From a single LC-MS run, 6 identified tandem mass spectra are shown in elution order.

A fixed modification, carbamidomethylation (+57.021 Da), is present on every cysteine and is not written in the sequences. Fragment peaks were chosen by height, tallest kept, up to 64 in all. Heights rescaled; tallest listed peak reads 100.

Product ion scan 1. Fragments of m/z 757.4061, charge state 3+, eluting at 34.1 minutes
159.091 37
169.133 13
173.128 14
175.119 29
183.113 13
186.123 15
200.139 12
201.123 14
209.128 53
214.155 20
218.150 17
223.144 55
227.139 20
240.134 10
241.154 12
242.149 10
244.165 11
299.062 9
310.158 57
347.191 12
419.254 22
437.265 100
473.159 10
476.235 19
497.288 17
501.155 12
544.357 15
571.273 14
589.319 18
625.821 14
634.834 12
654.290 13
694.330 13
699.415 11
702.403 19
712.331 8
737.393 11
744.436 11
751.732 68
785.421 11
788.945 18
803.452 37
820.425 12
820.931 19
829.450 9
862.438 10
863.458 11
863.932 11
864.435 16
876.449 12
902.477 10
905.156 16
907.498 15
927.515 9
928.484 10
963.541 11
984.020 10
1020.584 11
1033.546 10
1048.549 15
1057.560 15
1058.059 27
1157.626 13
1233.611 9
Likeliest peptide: RFNFETGRIELYAEKVAAR, strong
Peaks accounted for: 175.119 -> y1, 242.149 -> internal VAA, 544.357 -> y5, 625.821 -> b10++, 694.330 -> b5, 744.436 -> y7, 751.732 -> precursor-NH3+++, 788.945 -> y14++, 863.932 -> b14++, 864.435 -> b14++ iso1, 907.498 -> y8, 984.020 -> y17++, 1020.584 -> y9, 1048.549 -> b18++, 1057.560 -> y18++, 1058.059 -> y18++ iso1, 1233.611 -> b10-NH3

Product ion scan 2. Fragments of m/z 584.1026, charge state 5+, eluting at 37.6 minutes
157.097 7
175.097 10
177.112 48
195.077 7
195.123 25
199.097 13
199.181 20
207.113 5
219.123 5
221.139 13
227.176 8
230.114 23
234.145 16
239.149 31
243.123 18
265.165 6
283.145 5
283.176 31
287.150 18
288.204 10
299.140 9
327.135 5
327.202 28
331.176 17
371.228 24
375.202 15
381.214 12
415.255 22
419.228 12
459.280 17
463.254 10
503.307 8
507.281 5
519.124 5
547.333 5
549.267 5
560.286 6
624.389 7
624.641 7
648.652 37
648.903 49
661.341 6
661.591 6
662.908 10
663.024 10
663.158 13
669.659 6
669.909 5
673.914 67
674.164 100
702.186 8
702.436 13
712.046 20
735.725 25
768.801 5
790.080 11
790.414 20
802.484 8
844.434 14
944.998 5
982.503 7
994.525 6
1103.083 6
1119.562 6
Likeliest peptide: GVTQYYAFVQERQKVHCLNTLFSK, strong
Peaks accounted for: 157.097 -> b2, 234.145 -> y2, 381.214 -> y3, 549.267 -> b5, 560.286 -> y9++, 663.024 -> y16+++, 712.046 -> y17+++, 735.725 -> y18+++, 790.080 -> y19+++, 790.414 -> y19+++ iso1, 844.434 -> y20+++, 982.503 -> y8, 1103.083 -> y18++, 1119.562 -> y9

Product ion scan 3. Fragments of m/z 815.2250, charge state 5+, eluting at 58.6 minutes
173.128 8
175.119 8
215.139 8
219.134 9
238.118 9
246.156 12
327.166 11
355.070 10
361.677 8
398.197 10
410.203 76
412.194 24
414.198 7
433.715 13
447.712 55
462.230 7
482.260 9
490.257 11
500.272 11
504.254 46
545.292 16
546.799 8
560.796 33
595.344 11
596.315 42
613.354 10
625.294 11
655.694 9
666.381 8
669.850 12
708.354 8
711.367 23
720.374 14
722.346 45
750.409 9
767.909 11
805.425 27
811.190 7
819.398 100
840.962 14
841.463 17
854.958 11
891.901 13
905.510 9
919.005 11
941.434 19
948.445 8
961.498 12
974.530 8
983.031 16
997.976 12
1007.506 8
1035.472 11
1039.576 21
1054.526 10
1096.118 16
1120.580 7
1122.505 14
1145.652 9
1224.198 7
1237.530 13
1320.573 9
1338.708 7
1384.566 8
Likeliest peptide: NGQTREHALLAFTLGVKQLIVGVNKM(ox)DSSEPPYSEAR, very strong
Peaks accounted for: 175.119 -> y1, 215.139 -> internal TL, 246.156 -> y2, 361.677 -> y6++, 410.203 -> y7++, 412.194 -> b7++, 447.712 -> b8++, 462.230 -> y4, 504.254 -> b9++, 560.796 -> b10++, 596.315 -> b11++, 625.294 -> y5, 655.694 -> b18+++, 669.850 -> b12++, 711.367 -> b13-H2O++, 720.374 -> b13++, 722.346 -> y6, 767.909 -> b14-H2O++, 805.425 -> b15++, 819.398 -> y7, 854.958 -> b16++, 891.901 -> y16++, 919.005 -> b17++, 941.434 -> y17++, 948.445 -> y8, 974.530 -> b18-NH3++, 983.031 -> b18++, 997.976 -> y18++, 1007.506 -> b9, 1035.472 -> y9, 1039.576 -> b19++, 1054.526 -> y19++, 1096.118 -> b20++, 1120.580 -> b10, 1122.505 -> y10, 1145.652 -> b21++, 1237.530 -> y11, 1320.573 -> y12-CH4SO, 1384.566 -> y12

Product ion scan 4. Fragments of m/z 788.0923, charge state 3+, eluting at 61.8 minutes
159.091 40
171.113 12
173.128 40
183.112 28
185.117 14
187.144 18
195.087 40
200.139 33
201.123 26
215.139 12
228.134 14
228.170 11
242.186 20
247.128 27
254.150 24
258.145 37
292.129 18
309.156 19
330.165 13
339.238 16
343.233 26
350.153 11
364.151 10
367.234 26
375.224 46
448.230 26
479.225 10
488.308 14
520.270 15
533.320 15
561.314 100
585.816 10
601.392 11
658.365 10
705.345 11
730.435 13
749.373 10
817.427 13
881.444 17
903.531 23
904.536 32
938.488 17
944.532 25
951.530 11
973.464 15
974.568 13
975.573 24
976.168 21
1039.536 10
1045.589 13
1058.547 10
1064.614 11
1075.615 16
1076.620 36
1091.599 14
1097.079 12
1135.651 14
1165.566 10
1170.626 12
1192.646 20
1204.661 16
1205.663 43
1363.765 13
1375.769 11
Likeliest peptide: GHPGVIPPNSTLTFDVELLKVE, very strong
Peaks accounted for: 195.087 -> b2, 247.128 -> y2, 254.150 -> internal PGV, 309.156 -> internal PPN, 364.151 -> internal TFD, 367.234 -> internal PGVI, 375.224 -> y3, 448.230 -> b5, 488.308 -> y4, 520.270 -> b11-H2O++, 533.320 -> a6, 561.314 -> b6, 585.816 -> b12++, 601.392 -> y5, 658.365 -> b7, 730.435 -> y6, 881.444 -> b17++, 938.488 -> b10-H2O, 944.532 -> y8, 1039.536 -> b11-H2O, 1091.599 -> y9, 1170.626 -> b12, 1192.646 -> y10

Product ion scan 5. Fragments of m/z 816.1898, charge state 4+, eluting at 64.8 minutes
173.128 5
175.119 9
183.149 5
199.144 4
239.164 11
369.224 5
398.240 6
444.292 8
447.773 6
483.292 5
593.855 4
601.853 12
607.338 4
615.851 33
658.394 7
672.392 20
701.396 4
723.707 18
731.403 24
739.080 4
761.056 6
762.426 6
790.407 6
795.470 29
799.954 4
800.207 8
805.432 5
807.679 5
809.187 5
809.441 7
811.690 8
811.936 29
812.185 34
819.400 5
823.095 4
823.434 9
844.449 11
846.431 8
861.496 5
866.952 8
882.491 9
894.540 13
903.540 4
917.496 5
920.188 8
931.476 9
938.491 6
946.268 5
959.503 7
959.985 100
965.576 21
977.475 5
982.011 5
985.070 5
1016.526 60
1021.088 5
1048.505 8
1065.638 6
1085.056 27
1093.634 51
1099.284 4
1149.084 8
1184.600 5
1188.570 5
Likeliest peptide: SPRLVLEVAQHLGENTVRTIAMDGTEGLVR, strong
Peaks accounted for: 175.119 -> y1, 398.240 -> b7++, 444.292 -> y4, 447.773 -> b8++, 483.292 -> b9++, 607.338 -> b11-NH3++, 615.851 -> b11++, 672.392 -> b12++, 723.707 -> y20+++, 731.403 -> y7, 762.426 -> b21+++, 795.470 -> b7, 811.690 -> precursor-H2O++++, 811.936 -> precursor-NH3++++, 812.185 -> precursor-NH3++++ iso1, 823.095 -> y23+++, 823.434 -> y23+++ iso1, 844.449 -> b23+++, 846.431 -> y8, 866.952 -> y16++, 894.540 -> b8, 931.476 -> y17++, 959.985 -> y18++, 965.576 -> b9, 977.475 -> y9, 1016.526 -> y19++, 1048.505 -> y10, 1065.638 -> a10, 1085.056 -> y20++, 1093.634 -> b10, 1149.084 -> y21++, 1184.600 -> y22++

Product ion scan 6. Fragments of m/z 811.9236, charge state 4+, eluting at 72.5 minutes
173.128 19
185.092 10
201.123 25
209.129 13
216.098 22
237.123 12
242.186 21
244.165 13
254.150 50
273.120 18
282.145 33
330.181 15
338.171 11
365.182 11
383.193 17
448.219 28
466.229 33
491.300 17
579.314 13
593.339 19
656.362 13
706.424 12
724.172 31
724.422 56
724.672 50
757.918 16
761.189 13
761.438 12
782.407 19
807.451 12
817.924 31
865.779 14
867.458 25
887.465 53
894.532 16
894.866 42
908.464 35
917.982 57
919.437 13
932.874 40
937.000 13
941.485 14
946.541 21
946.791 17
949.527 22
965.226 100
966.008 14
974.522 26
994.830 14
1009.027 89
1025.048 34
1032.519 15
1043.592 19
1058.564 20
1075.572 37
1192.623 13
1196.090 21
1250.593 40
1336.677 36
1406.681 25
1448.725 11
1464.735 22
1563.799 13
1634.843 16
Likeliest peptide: VTDGALVVVDCVSGVCVQTETVLRQAIAER, strong
Peaks accounted for: 173.128 -> a2, 201.123 -> b2, 656.362 -> b7, 757.918 -> y13++, 807.451 -> y14++, 887.465 -> y15++, 937.000 -> y16++, 1009.027 -> y18++, 1058.564 -> y19++, 1196.090 -> y21++

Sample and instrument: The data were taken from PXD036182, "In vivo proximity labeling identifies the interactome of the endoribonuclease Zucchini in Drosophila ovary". In terms of species, the sample is from Drosophila melanogaster. Ovaries lysed in SDS, acetone precipitated, urea denatured, reduced, alkylated, trypsin digested; biotinylated peptides enriched on streptavidin beads and eluted with acetonitrile/TFA; label-free LC-MS/MS on Orbitrap Eclipse. The peptides result from digestion with trypsin. These are HCD spectra acquired on Orbitrap Eclipse.